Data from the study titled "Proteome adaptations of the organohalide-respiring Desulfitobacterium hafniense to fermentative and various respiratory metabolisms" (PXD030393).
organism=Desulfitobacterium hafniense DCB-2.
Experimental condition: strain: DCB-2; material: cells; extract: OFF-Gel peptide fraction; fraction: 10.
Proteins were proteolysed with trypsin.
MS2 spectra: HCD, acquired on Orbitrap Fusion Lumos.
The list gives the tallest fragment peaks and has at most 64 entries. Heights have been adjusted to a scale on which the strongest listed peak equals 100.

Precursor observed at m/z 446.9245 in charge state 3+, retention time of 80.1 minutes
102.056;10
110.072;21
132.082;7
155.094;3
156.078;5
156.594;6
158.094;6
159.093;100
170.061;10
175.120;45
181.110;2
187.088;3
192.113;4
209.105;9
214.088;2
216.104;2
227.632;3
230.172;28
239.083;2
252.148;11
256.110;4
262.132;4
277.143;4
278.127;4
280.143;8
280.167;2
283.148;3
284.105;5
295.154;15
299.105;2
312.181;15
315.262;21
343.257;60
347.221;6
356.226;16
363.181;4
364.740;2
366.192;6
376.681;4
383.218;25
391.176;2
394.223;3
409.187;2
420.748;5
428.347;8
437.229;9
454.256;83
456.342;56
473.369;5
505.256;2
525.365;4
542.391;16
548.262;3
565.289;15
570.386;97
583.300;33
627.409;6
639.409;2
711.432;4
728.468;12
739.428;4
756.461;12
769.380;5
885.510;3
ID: [TMT6plex]-LLNWEAAHR
Reliability: very strong
Monoisotopic mass: 1337.7407 Da
Error: +8.2 ppm
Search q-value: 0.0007
Protein: Methylated-DNA--protein-cysteine methyltransferase (Dhaf_1333, B8G271)
Organism: Desulfitobacterium hafniense
Stretches of unproven order: none
Fragment ions: y1 = 175.120; y2 = 312.181; y2++ = 156.594; y3 = 383.218; y3++ = 192.113; y4 = 454.256; y4++ = 227.632; y5 = 583.300; y6 = 769.380; b1 = 343.257; b2 = 456.342; b3 = 570.386; b4 = 756.461; b5 = 885.510; y1-NH3 = 158.094; y2-NH3 = 295.154; y3-NH3 = 366.192; y4-NH3 = 437.229; y5-H2O = 565.289; y5-H2O++ = 283.148; y6-NH3++ = 376.681; a1 = 315.262; a2 = 428.347; a3 = 542.391; a4 = 728.468; int. AH-CO = 181.110; int. AH = 209.105; int. AAH = 280.143; int. EAAH = 409.187; imm E = 102.056; imm H = 110.072; imm W = 159.093; intact tag = 230.172